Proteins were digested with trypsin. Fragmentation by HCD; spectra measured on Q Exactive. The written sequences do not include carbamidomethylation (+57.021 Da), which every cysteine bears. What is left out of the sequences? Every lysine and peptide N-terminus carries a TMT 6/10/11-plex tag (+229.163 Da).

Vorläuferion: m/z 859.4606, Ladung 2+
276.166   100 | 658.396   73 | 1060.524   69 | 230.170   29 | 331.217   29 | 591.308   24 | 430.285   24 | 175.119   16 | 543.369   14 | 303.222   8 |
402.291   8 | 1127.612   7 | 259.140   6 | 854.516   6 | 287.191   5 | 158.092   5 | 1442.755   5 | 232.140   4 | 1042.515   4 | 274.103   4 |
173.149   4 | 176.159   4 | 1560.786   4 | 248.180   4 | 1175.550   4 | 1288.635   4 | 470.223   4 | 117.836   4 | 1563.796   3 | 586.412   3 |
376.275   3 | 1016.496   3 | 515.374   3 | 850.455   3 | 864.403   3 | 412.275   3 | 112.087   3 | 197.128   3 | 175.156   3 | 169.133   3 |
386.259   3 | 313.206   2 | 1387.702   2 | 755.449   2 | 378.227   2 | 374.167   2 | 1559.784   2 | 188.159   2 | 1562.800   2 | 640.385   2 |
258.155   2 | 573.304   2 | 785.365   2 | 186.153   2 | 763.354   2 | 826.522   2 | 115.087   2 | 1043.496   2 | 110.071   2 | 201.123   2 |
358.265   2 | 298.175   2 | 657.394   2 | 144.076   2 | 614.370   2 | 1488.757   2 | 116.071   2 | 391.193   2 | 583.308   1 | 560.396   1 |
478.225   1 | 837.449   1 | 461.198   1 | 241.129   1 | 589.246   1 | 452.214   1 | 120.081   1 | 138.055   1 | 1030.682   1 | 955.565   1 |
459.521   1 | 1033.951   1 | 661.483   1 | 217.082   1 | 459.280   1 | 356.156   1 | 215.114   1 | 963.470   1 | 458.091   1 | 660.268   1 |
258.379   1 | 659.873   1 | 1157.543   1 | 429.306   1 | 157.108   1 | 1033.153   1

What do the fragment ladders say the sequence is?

With a charge of 2+, the precursor at m/z 859.4606 amounts to 1716.907 Da as a neutral molecule.

In the y series, reading runs from the C-terminus and begins at water plus a proton (19.018):
y1 175.119: +156.101 = R
y2 276.166: +101.047 = T
y3 391.193: +115.027 = D
y4 478.225: +87.032 = S
y5 591.308: +113.083 = L/I
y7 763.354: +172.046 = possibly D + G
y8 864.403: +101.049 = T
y9 963.470: +99.067 = V
y10 1060.524: +97.054 = P
y11 1175.550: +115.026 = D
y12 1288.635: +113.085 = L/I
y13 1387.702: +99.067 = V
Step from the final y ion to the whole peptide (MH+): 330.21 = T with the terminal +229.16

The b ladder begins at 1.007 (a proton) and is read from the N-terminus:
b1 331.217: +330.210 = T with the terminal +229.16
b2 430.285: +99.068 = V
b3 543.369: +113.084 = L/I
b4 658.396: +115.027 = D
b5 755.449: +97.053 = P
b6 854.516: +99.067 = V
b7 955.565: +101.049 = T
b9 1127.612: +172.047 = possibly D + G
b 1442.755: +315.143 = an open gap
Taking water and the last b ion from MH+ leaves 257.15 = possibly R + T

So far the sequence reads TVLDPVT(172.047 Da)LSDTR, with masses in place of the unread parts. Read L as L or I.

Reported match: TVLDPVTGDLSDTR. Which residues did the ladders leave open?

Gap 172.047 -> GD (172.048)
The whole peptide comes to 1716.910 Da, against 1716.907 measured.

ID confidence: 99%
Explained peaks:
y1	175.12
y2	276.17
y3	391.19
y4	478.23
y5	591.31
y7	763.35
y8	864.40
y9	963.47
y10	1060.52
y11	1175.55
y12	1288.64
y13	1387.70
b1	331.22
b2	430.29
b3	543.37
b4	658.40
b5	755.45
b6	854.52
b7	955.57
b9	1127.61
b12	1442.76
y1-H2O	157.11
y1-NH3	158.09
y2-H2O	258.16
y2-NH3	259.14
y3-NH3	374.17
y4-NH3	461.20
y10-H2O	1042.52
y10-NH3	1043.50
y11-H2O	1157.54
b2-H2O	412.28
b4-H2O	640.39
a1	303.22
a2	402.29
a3	515.37
a6	826.52
precursor-H2O^2+	850.46
int. PV-CO	169.13
int. PV	197.13
int. VT	201.12
int. DT	217.08
int. TGD	274.10
int. PVT	298.18
int. PVTGD	470.22
int. PVTGDL	583.31
immonium R-NH3	112.09
intact tag	230.17